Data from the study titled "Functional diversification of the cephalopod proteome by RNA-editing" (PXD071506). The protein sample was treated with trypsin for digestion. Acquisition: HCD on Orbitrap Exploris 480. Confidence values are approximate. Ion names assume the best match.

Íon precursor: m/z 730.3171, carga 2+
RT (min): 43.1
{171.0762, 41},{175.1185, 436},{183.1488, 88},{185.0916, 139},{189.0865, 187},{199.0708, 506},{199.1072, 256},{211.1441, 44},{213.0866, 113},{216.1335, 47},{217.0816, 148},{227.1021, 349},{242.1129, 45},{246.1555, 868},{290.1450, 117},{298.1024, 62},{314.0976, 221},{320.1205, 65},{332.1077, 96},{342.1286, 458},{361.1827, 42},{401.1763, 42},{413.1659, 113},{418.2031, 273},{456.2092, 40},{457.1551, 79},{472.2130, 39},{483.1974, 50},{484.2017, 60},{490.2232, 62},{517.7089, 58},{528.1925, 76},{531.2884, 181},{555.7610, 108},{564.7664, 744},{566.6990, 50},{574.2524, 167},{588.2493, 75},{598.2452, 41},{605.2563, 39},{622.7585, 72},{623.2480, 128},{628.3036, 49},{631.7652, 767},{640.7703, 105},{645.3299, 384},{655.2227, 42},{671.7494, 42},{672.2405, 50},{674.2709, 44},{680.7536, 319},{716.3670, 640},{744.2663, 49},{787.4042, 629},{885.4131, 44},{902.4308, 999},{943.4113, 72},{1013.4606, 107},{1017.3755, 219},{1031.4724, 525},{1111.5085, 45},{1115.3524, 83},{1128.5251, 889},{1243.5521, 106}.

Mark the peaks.
- 902.4308: y8
- 1128.5251: y10
- 564.7664: y10 2+
- 716.3670: y6
- 787.4042: y7
- 1031.4724: y9
- 199.0708: b2-H2O
- 342.1286: internal DPE
- 175.1185: y1
- 645.3299: y5
- 227.1021: internal PE
- 418.2031: y3
- 199.1072: internal PE-CO
- 314.0976: b3-H2O
- 189.0865: a2
- 531.2884: y4
- 217.0816: b2
- 185.0916: internal DP-CO
- 290.1450: y2
- 413.1659: internal PEDA
- 213.0866: internal DP
- 555.7610: y10-H2O 2+
- 1013.4606: y9-H2O
- 1243.5521: y11
- 332.1077: b3
- 457.1551: internal DPED
- 484.2017: internal PEDAA
- 744.2663: b7
- 628.3036: y5-NH3
- 1111.5085: y10-NH3
- 401.1763: y3-NH3
- 655.2227: b6-H2O
- 598.2452: internal PEDAAN

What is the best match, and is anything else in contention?
DTDPEDAANIQDR - high